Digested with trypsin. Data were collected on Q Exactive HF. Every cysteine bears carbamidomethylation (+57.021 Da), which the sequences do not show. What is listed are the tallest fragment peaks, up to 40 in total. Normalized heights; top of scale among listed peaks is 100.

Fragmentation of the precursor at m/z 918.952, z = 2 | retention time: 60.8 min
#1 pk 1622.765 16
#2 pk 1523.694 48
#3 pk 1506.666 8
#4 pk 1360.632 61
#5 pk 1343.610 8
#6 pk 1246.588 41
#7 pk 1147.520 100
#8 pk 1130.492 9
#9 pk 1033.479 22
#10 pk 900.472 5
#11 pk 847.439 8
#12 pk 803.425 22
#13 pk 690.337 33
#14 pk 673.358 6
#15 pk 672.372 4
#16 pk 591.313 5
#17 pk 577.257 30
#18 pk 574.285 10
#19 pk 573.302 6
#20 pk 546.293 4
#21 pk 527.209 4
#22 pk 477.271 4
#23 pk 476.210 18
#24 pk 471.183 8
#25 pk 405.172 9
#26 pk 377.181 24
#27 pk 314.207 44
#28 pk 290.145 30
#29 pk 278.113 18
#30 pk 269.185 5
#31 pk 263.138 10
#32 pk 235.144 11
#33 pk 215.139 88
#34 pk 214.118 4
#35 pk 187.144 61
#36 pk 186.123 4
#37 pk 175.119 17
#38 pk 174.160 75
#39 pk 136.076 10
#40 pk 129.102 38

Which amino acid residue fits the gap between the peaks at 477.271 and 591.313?
The residue matching the gap of 114.042 is asparagine (N), residue mass 114.043.

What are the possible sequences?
{"TIVYNVNDDILTADDR": "very strong, 99%"}

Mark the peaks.
y10 = 1147.52 | b2 = 215.14 | y12 = 1360.63 | a2 = 187.14 | y13 = 1523.69 | b3 = 314.21 | y11 = 1246.59 | y6 = 690.34 | y5 = 577.26 | y2 = 290.15 | VYN internal = 377.18 | y9 = 1033.48 | y7 = 803.43 | YN internal = 278.11 | y4 = 476.21 | y1 = 175.12 | y14 = 1622.77 | VY-CO internal = 235.14 | b5-NH3 = 574.29 | immonium Y = 136.08 | VY internal = 263.14 | y10-NH3 = 1130.49 | y3 = 405.17 | y12-NH3 = 1343.61 | y13-NH3 = 1506.67 | b6-NH3 = 673.36 | b5-H2O = 573.30 | b5 = 591.31 | b4 = 477.27 | b6-H2O = 672.37 | NV-CO internal = 186.12 | NV internal = 214.12